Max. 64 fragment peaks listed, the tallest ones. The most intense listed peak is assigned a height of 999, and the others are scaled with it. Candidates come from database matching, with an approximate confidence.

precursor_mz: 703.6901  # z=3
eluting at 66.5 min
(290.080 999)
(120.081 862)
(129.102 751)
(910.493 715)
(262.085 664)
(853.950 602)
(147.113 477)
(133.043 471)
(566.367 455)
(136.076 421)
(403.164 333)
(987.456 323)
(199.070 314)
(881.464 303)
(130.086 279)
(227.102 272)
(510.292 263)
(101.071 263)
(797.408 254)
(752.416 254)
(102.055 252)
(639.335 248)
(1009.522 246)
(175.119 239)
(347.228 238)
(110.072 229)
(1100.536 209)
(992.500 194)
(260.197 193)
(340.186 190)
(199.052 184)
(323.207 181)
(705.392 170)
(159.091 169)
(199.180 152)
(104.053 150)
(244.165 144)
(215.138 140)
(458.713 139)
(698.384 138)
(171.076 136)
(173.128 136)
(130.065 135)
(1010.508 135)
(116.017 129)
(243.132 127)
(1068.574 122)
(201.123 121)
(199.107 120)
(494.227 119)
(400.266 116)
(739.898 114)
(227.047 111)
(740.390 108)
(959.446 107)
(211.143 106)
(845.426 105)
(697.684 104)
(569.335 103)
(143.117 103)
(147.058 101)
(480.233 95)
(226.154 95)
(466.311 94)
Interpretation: C(+57.02)EIIDREAIQELEYSLK, probability 0.99
Mods: carbamidomethylation on C1
Chemical formula: C91H149N23O32S
Precursor error: +1.2 ppm
Intensity explained: 63%
Cleavages seen: 14 of 16
From protein: Tetratricopeptide repeat protein 21A (TTC21A, Q8NDW8)
Precursor neutral mass: 2108.048 Da
Interpreted peaks: b(2) = 290.080 | y(1)-H2O = 129.102 | y(15)++ = 910.493 | a(2) = 262.085 | y(14)++ = 853.950 | y(1) = 147.113 | a(1) = 133.043 | imm. Y = 136.076 | b(3) = 403.164 | b(8) = 987.456 | y(7) = 881.464 | y(1)-NH3 = 130.086 | y(4) = 510.292 | imm. Q = 101.071 | y(13)++ = 797.408 | y(6) = 752.416 | imm. E = 102.055 | y(5) = 639.335 | y(8) = 1009.522 | y(3) = 347.228 | b(9) = 1100.536 | y(8)-NH3 = 992.500 | y(2) = 260.197 | int. EI-CO = 215.138 | b(7)++ = 458.713 | int. SL-CO = 173.128 | int. EI = 243.132 | int. SL = 201.123 | b(8)++ = 494.227 | y(12)++ = 739.898 | p-H2O+++ = 697.684

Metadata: The analysed material came from Homo sapiens. The sample: material: ejaculated spermatozoa. The protease used was trypsin. Spectra were acquired by HCD fragmentation.